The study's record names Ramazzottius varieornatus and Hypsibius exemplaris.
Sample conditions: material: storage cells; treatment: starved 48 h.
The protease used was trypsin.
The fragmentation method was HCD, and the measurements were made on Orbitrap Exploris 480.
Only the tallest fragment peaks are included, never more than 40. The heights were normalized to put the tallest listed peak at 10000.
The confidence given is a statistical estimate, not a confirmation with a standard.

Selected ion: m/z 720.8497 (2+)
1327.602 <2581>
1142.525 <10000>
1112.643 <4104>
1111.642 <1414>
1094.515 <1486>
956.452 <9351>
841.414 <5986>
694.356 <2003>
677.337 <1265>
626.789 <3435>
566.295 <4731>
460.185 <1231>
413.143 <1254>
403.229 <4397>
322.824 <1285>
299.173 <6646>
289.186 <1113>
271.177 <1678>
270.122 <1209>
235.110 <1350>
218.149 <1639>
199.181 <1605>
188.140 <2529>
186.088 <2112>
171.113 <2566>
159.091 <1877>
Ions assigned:
218.149 y2
289.186 y3
403.229 y4
566.295 y5
694.356 y6
841.414 y7
956.452 y8
1142.525 y9
1327.602 y11
171.113 b2
299.173 b3
677.337 y6-NH3
626.789 y10-H2O 2+
271.177 a3
186.088 GQ internal
159.091 imm W
Putative peptide: IGQWDFQYNAAK (confidence 99%)
Precursor mass error: +1.0 ppm
Bond coverage: 10 of 11
From protein: Uncharacterized protein (RvY_04733-1, A0A1D1USM3)
Measured neutral mass: 1439.685 Da